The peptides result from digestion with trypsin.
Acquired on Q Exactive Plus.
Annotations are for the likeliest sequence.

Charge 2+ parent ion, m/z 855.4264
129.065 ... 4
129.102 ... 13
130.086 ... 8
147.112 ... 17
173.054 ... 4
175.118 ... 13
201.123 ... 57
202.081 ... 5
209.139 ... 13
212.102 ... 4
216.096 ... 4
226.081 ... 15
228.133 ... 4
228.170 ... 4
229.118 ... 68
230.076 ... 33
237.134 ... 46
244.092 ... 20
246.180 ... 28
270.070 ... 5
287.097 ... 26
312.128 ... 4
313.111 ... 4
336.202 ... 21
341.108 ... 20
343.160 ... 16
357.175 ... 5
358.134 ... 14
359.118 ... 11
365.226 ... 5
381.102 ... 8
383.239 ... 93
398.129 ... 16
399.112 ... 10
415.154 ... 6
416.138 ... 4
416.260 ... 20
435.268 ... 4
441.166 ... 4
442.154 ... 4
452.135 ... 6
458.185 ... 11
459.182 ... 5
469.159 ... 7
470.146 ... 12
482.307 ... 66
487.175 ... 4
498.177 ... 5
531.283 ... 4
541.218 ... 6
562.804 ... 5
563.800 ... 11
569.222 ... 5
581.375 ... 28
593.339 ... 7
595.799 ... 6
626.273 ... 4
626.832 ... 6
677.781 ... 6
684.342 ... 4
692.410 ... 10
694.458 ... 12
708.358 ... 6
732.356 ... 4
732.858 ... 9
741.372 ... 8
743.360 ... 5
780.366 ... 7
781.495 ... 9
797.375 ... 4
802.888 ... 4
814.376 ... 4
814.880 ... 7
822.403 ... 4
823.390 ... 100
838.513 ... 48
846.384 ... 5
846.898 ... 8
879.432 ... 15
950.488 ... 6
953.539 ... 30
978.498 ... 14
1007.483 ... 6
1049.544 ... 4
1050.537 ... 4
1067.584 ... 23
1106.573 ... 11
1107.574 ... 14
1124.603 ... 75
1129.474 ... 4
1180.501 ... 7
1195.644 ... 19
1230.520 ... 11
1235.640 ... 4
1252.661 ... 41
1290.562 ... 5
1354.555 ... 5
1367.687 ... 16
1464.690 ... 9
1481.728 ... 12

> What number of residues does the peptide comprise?
Number of residues: 17.

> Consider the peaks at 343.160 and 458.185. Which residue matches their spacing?
Observed 115.025, residue mass 115.027, matched to aspartate (D).

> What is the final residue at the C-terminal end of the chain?
Lysine, K.

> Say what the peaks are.
147.112 = y1 | 246.180 = y2 | 383.239 = y3 | 482.307 = y4 | 581.375 = y5 | 694.458 = y6 | 781.495 = y7 | 838.513 = y8 | 953.539 = y9 | 1067.584 = y10 | 1124.603 = y11 | 562.804 = y11^2 | 1195.644 = y12 | 1252.661 = y13 | 626.832 = y13^2 | 1367.687 = y14 | 684.342 = y14^2 | 1481.728 = y15 | 741.372 = y15^2 | 229.118 = b2 | 343.160 = b3 | 458.185 = b4 | 1129.474 = b12 | 129.102 = y1-H2O | 130.086 = y1-NH3 | 228.170 = y2-H2O | 365.226 = y3-H2O | 1107.574 = y11-NH3 | 1235.640 = y13-NH3 | 732.858 = y15-NH3^2 | 797.375 = y16-NH3^2 | 498.177 = b5-NH3 | 569.222 = b6-NH3 | 201.123 = a2 | 129.065 = int(GA) | 173.054 = int(DG) | 202.081 = int(ND-CO) | 209.139 = int(VH-CO) | 216.096 = int(EN-CO) | 226.081 = int(EN-H2O) | 230.076 = int(ND) | 237.134 = int(VH) | 244.092 = int(EN) | 287.097 = int(NDG) | 336.202 = int(VVH) | 341.108 = int(END-H2O) | 358.134 = int(NDGA) | 359.118 = int(END) | 416.138 = int(ENDG) | 435.268 = int(VVHV)

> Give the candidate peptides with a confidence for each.
VENDGAGNDGSLVVHVK (prob. 99%)

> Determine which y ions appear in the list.
y1, y2, y3, y4, y5, y6, y7, y8, y9, y10, y11, y12, y13, y14 and y15.

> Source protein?
Cation-transporting P-type ATPase N-terminal domain-containing protein (PHATRDRAFT_23629, B7GCD8), residues 494 to 510.

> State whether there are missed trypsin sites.
None.